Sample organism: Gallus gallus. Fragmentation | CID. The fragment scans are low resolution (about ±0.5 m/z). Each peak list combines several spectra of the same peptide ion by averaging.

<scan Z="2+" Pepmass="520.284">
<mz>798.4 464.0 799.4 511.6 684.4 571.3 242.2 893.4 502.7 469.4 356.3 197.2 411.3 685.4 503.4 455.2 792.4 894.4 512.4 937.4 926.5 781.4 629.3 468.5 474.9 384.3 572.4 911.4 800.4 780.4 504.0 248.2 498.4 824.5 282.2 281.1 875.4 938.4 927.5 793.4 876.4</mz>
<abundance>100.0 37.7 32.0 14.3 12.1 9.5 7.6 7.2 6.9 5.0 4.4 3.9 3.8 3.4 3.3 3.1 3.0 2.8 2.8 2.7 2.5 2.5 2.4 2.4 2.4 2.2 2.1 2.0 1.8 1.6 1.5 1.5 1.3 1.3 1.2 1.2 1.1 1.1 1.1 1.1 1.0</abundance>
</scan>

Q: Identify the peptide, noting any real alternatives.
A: IKNLC(+57.02)YTK
Confidence: almost certain

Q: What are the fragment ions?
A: 242.2 (b2) | 248.2 (y2) | 356.3 (b3) | 411.3 (y3) | 464.0 (y7++) | 469.4 (b4) | 511.6 (precursor-H2O++) | 571.3 (y4) | 572.4 (y4 iso1) | 629.3 (b5) | 684.4 (y5) | 685.4 (y5 iso1) | 780.4 (y6-H2O) | 781.4 (y6-NH3) | 792.4 (b6) | 793.4 (b6 iso1) | 798.4 (y6) | 799.4 (y6 iso1) | 893.4 (b7) | 894.4 (b7 iso1) | 926.5 (y7) | 927.5 (y7 iso1)

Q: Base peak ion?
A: The identity of the m/z 798.4 peak is y6: the last 6 residues (NLCYTK), charge 1+.

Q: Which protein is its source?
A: Apovitellenin-1 (P02659), residues 95 to 102.